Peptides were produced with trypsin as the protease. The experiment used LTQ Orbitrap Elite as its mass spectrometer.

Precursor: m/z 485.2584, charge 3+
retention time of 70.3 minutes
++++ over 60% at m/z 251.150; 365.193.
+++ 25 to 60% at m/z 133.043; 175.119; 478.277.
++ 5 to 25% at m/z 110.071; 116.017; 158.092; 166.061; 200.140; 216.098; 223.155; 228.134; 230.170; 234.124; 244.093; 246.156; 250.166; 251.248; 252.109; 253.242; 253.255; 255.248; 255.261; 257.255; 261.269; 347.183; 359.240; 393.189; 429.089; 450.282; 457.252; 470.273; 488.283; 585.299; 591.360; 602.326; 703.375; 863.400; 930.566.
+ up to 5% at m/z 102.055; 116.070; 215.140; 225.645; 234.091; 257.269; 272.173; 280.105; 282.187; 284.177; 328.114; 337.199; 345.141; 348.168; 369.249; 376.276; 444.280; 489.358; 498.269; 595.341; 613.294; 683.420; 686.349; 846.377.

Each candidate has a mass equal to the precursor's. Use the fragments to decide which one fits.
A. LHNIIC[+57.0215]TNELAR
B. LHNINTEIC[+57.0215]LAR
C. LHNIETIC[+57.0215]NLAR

Answer: A
Compare the matched b and y ions: 11 for A, 7 for B and 6 for C.

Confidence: confident
Peaks accounted for: 102.055 imm(E), 110.071 imm(H), 133.043 imm(C(cam)), 158.092 y1-17, 175.119 y1, 200.140 NI-28 internal, 216.098 TN internal, 223.155 a2, 228.134 NI internal, 244.093 NE internal, 246.156 y2, 251.150 b2, 252.109 HN internal, 337.199 a3, 345.141 TNE internal, 347.183 b3-18, 348.168 b3-17, 359.240 y3, 365.193 b3, 450.282 a4, 470.273 y4-18, 478.277 b4, 488.283 y4, 585.299 y5-17, 591.360 b5, 602.326 y5, 686.349 y6-17, 703.375 y6, 846.377 y7-17, 863.400 y7